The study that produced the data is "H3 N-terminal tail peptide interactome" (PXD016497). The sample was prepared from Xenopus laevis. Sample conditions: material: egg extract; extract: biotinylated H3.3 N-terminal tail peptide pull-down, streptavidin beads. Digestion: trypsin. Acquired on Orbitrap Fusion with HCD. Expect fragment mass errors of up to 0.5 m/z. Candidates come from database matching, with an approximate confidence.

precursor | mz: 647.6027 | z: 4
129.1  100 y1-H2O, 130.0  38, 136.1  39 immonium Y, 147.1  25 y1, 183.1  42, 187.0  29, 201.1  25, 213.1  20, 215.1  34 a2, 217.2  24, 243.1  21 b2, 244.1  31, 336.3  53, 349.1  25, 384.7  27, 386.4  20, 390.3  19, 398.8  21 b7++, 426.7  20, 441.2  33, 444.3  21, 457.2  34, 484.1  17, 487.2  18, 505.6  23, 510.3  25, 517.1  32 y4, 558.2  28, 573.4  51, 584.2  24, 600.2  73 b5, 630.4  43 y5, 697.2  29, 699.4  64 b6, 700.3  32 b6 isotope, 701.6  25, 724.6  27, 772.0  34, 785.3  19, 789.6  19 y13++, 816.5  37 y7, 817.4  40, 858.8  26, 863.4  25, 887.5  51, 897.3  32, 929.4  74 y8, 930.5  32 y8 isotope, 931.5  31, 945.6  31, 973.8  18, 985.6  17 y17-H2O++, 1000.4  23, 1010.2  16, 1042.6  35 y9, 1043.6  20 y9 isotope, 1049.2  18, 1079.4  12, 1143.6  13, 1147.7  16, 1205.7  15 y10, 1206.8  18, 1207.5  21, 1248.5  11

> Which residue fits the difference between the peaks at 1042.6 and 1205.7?
The difference is 163.1, which corresponds to tyrosine (Y), residue mass 163.1.

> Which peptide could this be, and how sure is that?
- LEKNDVPITEDQYLLDALELKK | 0.99

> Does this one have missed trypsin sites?
2, C-terminal to K3 and K21.